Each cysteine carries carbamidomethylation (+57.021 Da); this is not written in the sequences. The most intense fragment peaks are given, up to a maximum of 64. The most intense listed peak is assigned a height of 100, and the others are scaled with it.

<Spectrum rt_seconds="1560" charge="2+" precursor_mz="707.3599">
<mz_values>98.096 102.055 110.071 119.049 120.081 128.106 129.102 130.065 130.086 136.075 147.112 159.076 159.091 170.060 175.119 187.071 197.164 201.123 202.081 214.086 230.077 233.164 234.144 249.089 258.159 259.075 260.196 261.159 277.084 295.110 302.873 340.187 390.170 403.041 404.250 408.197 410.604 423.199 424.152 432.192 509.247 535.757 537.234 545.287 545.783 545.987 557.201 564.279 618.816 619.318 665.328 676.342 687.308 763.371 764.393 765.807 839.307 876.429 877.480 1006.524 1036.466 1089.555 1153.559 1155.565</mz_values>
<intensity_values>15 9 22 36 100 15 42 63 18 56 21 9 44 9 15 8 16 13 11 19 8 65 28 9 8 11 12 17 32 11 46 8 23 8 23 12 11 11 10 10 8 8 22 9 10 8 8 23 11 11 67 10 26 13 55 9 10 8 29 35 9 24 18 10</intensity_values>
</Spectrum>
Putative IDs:
1. LFM[+15.9949]ELVTCGLSK [0.99]
Mods: oxidation on M3
Molecular formula: C62H104N14O19S2
Mass error: +0.6 ppm
Matched intensity: 48%
Backbone bonds with an ion: 9 of 11
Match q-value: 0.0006
Protein match: Small ribosomal subunit protein mS31 (Mrps31, Q61733)
Position in protein: 338-349
Organism: Mus musculus
Order not fixed by the main ion series: L1-F2, G9-L10
Fragment annotation:
m/z 102.055: imm E
m/z 120.081: imm F
m/z 129.102: y1-H2O
m/z 130.086: y1-NH3
m/z 147.112: y1
m/z 233.164: a2
m/z 234.144: y2
m/z 261.159: b2
m/z 390.170: M[+15.9949]EL internal
m/z 404.250: y4
m/z 408.197: b3
m/z 424.152: FM[+15.9949]E internal
m/z 432.192: TCGL internal
m/z 537.234: b4
m/z 564.279: y5
m/z 665.328: y6
m/z 764.393: y7
m/z 877.480: y8
m/z 1006.524: y9
m/z 1089.555: y10-CH4SO
m/z 1153.559: y10

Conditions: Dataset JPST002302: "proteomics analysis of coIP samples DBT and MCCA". The sample derives from Mus musculus. The digesting enzyme was trypsin. Fragmentation by HCD; spectra measured on Q Exactive.